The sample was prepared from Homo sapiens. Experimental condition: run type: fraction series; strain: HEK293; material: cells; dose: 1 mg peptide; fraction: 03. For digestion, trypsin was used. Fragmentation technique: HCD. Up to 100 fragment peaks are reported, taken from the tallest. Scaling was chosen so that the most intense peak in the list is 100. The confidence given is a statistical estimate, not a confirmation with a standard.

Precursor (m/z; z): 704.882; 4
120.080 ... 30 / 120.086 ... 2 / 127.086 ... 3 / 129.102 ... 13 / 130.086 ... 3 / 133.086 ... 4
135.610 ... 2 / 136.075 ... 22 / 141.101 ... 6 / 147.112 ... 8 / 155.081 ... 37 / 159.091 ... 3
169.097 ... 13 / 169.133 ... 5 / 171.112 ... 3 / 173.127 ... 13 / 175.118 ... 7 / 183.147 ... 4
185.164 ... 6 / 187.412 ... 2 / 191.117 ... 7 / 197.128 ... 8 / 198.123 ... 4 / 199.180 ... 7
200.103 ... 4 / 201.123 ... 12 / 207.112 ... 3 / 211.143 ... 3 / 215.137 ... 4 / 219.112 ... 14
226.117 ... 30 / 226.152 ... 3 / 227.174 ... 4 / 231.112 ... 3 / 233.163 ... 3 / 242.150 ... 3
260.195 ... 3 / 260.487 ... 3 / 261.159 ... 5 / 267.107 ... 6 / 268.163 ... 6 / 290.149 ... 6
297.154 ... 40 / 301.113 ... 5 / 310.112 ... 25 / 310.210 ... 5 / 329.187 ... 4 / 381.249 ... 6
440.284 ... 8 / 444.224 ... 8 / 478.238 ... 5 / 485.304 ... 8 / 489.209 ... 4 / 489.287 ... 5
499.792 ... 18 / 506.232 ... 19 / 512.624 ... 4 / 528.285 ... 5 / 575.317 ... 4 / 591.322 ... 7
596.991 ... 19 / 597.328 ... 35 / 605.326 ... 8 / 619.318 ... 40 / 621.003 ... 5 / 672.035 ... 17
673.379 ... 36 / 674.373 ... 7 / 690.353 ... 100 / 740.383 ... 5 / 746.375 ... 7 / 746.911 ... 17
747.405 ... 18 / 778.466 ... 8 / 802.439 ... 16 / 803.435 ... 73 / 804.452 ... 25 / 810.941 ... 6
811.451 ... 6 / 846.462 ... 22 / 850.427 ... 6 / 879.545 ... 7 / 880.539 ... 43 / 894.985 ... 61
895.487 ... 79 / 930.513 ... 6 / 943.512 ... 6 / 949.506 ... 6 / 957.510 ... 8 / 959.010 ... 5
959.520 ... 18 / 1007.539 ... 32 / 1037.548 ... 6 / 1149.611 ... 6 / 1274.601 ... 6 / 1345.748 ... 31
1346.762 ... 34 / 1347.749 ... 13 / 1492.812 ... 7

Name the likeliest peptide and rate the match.
(carb)-EHPVLALPGAPAQFPVLEEHRPLQK (very high)

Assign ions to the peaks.
imm F at 120.080, internal PG-CO at 127.086, y1-H2O at 129.102, y1-NH3 at 130.086, internal AP-CO at 141.101, y1 at 147.112, internal PG at 155.081, internal AP at 169.097, internal PV-CO at 169.133, internal LP-CO at 183.147, internal PV at 197.128, internal AQ at 200.103, internal LP at 211.143, internal PGA at 226.117, internal LQ at 242.150, internal EH at 267.107, internal LPG at 268.163, internal PAQ at 297.154, b2 at 310.112, internal PVL at 310.210, internal PVLA at 381.249, internal PAQF at 444.224, a4 at 478.238, y4 at 485.304, b4 at 506.232, y9++ at 575.317, a5 at 591.322, y15+++ at 596.991, y15+++ M+1 at 597.328, b5 at 619.318, y18+++ at 672.035, y11++ at 673.379, b6 at 690.353, y12++ at 746.911, y6 at 778.466, b7 at 803.435, y13++ at 810.941, y14++ at 846.462, y15++ at 894.985, y15++ M+1 at 895.487, y16++ at 930.513, b9 at 957.510, y17++ at 959.010, y18++ at 1007.539, y11 at 1345.748, y11 M+1 at 1346.762, y12 at 1492.812

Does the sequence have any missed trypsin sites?
No.

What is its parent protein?
GDP-fucose protein O-fucosyltransferase 1 (POFUT1, Q9H488), residues 186 to 210.

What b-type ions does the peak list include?
b2, b4, b5, b6, b7 and b9.